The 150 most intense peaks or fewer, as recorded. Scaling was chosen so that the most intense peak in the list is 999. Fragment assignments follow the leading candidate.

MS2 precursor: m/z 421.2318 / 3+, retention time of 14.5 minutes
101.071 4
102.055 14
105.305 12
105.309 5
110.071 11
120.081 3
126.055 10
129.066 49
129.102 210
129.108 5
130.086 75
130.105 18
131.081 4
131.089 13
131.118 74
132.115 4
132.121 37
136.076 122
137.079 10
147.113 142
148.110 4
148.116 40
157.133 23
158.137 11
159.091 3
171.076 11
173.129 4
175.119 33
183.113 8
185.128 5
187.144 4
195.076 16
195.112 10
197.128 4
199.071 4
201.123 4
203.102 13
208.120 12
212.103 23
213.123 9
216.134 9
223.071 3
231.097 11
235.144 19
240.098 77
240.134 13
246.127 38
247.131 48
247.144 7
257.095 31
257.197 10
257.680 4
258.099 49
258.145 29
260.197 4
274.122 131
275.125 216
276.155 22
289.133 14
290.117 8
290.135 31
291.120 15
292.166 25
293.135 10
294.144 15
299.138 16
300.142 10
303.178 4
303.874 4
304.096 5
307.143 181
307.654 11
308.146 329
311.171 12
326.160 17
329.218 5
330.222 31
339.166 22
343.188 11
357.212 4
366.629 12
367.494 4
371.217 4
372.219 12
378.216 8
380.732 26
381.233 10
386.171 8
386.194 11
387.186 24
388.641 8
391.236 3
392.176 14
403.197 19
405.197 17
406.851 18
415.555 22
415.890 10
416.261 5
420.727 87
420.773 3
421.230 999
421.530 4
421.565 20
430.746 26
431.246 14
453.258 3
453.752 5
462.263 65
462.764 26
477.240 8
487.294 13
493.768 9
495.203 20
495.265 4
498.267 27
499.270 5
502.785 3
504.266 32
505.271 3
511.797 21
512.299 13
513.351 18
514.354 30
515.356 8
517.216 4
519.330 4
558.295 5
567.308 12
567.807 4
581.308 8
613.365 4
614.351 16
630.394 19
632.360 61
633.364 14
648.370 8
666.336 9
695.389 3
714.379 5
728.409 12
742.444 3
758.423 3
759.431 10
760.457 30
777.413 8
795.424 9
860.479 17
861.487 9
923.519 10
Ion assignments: 147.113 is y1 +K; 276.155 is y2 +E; 405.197 is y3 +E; 203.102 is y3++; 504.266 is y4 +V; 632.360 is y5 +K; 760.457 is y6 +K; 380.732 is y6++; 923.519 is y7 +Y; 462.263 is y7++; 511.797 is y8++ +V; 240.098 is b2 +(pyro)-QQ; 339.166 is b3 +V; 758.423 is b6 +YKK; 493.768 is b8++ +VE; 558.295 is b9++ +E; 129.102 is y1-H2O; 130.086 is y1-NH3; 258.145 is y2-H2O; 387.186 is y3-H2O; 614.351 is y5-H2O; 742.444 is y6-H2O; 372.219 is y6-NH3++; 453.258 is y7-H2O++; 453.752 is y7-NH3++; 567.308 is y9-NH3++; 223.071 is b2-NH3; 212.103 is a2; 311.171 is a3; 415.555 is precursor-NH3+++; 421.230 is precursor+++; 357.212 is internal-KVE; 391.236 is internal-VYK; 519.330 is internal-VYKK; 101.071 is imm Q; 102.055 is imm E; 136.076 is imm Y; 130.105 is y1-H2O isotope; 131.089 is y1-NH3 isotope; 137.079 is imm Y isotope; 148.116 is y1 isotope; 381.233 is y6++ isotope; 415.890 is precursor-NH3+++ isotope; 421.565 is precursor+++ isotope; 462.764 is y7++ isotope; 505.271 is y4 isotope; 512.299 is y8++ isotope; 567.807 is y9-NH3++ isotope; 633.364 is y5 isotope
Peptide candidates:
  (pyro)-QQVYKKVEEK (confident, 99%)
Mods: cyclisation to pyroglutamate on the N-terminus
Chemical formula: C57H92N14O18
Precursor error: +1.7 ppm
Matched intensity: 51%
Bonds covered: 8 of 9
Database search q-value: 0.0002
Precursor neutral mass: 1260.674 Da

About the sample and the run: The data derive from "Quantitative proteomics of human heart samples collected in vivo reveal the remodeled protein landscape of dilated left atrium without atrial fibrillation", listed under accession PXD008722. The sample was obtained from Homo sapiens. Sample details: material: right atrium biopsy; clinical group: mitral valve regurgitation; fraction: 1. Digestion: trypsin. Instrument: Q Exactive; fragmentation: HCD.